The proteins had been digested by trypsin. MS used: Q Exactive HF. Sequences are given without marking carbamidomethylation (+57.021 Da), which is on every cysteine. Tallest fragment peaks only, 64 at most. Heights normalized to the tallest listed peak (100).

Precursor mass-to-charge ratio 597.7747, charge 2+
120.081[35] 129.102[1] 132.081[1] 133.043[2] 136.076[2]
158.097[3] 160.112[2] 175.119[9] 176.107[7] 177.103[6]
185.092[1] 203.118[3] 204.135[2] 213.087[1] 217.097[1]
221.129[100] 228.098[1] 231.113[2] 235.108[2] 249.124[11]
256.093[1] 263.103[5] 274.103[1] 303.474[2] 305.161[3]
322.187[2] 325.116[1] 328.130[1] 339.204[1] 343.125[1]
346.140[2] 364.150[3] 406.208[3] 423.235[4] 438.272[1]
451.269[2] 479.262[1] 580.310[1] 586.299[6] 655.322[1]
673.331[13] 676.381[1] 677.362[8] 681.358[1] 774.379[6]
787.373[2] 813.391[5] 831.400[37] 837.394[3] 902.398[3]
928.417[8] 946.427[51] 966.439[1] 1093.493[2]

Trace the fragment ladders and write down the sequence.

Charge 2+ and m/z 597.7747 put the neutral mass of the precursor at 1193.535 Da.

The y ladder begins at 19.018 (water plus a proton) and is read from the C-terminus:
y1 175.119: +156.101 = R
y2 322.187: +147.068 = F
y3 423.235: +101.048 = T
y4 586.299: +163.064 = Y
y5 673.331: +87.032 = S
y6 774.379: +101.048 = T
y7 831.400: +57.021 = G
y8 946.427: +115.027 = D
y9 1093.493: +147.066 = F
From: last y ion; to: whole peptide (MH+); difference: 101.05 = T

From a start of one proton (1.007), the b ions read from the N-terminal end:
b2 249.124: +248.117 = a gap that could be F + T
b3 364.150: +115.026 = D

Assigned peptide TFDGTSYTFR, theoretical mass 1193.535 Da.

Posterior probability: 0.99
Matched peaks:
y1 175.119
y2 322.187
y3 423.235
y4 586.299
y5 673.331
y6 774.379
y7 831.400
y8 946.427
y9 1093.493
b2 249.124
b3 364.150
y2-17 305.161
y3-17 406.208
y5-18 655.322
y7-18 813.391
y8-18 928.417
b2-18 231.113
b3-18 346.140
a2 221.129
int(FD-28) 235.108
int(DGT-18) 256.093
int(FD) 263.103
int(DGT) 274.103
immonium F 120.081
immonium Y 136.076